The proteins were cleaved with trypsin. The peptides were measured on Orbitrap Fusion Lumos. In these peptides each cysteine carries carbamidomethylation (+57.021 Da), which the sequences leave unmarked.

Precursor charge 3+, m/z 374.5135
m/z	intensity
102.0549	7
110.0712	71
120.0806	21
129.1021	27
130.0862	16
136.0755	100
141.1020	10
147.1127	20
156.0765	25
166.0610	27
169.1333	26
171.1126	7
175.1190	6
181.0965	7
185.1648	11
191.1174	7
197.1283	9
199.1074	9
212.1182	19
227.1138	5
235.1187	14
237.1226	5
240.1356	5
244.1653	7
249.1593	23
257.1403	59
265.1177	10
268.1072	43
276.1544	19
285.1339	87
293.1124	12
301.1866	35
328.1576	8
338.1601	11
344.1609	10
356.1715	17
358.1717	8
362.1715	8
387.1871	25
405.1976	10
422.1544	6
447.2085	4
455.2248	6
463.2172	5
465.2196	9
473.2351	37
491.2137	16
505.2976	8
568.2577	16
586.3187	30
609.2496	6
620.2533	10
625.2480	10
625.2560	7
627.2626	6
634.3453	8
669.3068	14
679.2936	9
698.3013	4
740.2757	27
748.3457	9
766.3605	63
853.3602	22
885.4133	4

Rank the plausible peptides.
  AFHPTYEEK (99%)

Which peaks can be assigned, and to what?
102.0549: immonium E | 110.0712: immonium H | 120.0806: immonium F | 129.1021: y(1)-H2O | 130.0862: y(1)-NH3 | 136.0755: immonium Y | 147.1127: y(1) | 191.1174: a(2) | 227.1138: b(4)++ | 276.1544: y(2) | 338.1601: b(3)-H2O | 344.1609: internal-PTY-H2O | 356.1715: b(3) | 362.1715: internal-PTY | 387.1871: y(3)-H2O | 405.1976: y(3) | 422.1544: internal-YEE | 491.2137: internal-PTYE | 568.2577: y(4) | 620.2533: internal-PTYEE | 669.3068: y(5) | 748.3457: y(6)-H2O | 766.3605: y(6) | 885.4133: y(7)-H2O

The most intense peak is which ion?
The ion immonium Y accounts for m/z 136.0755: the immonium ion of tyrosine.